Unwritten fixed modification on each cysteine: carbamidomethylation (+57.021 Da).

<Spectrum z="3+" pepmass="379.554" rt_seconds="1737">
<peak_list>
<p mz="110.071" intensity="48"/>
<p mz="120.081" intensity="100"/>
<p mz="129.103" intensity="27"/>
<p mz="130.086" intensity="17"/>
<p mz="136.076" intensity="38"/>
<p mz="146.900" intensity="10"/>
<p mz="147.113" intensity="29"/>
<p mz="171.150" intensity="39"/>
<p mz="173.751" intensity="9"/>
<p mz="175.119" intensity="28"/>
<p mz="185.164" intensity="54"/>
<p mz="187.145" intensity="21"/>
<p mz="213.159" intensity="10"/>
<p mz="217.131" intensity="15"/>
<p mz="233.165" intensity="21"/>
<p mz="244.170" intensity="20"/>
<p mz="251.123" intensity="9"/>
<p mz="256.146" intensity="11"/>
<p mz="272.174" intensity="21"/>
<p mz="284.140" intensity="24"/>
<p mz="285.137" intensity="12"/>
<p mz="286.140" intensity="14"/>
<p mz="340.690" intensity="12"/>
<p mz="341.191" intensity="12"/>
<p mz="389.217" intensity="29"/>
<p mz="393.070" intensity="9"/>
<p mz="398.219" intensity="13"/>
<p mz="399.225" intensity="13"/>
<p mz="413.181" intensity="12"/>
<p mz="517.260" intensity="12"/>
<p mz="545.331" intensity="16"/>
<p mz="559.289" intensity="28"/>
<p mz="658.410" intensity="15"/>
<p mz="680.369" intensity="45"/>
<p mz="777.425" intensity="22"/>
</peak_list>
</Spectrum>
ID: VLFPPHTTPK
Certainty: high
Not ruled out: nothing close
PTMs: none
Matched intensity: 51%
Bond coverage: 5 of 9
Protein match: Phosphatidylcholine-sterol acyltransferase (LCAT, P04180)
Taxon: Homo sapiens
Observed mass: 1135.640 Da
Termini: one end was not made by the enzyme
Residues the ladder does not order: V1-L2, P5-T8
Identified fragments: 110.071 [imm(H)], 120.081 [imm(F)], 129.103 [y1-H2O], 130.086 [y1-NH3], 147.113 [y1], 185.164 [a2], 213.159 [b2], 244.170 [y2], 340.690 [y6(2+)], 389.217 [y7(2+)], 680.369 [y6], 777.425 [y7]

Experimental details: This sample is of Homo sapiens origin. The sample: material: urine; method: Orbitrap Exploris 480, FAIMS 3 compensation voltages, 180 min gradient. enzyme=trypsin. Frag. method: HCD.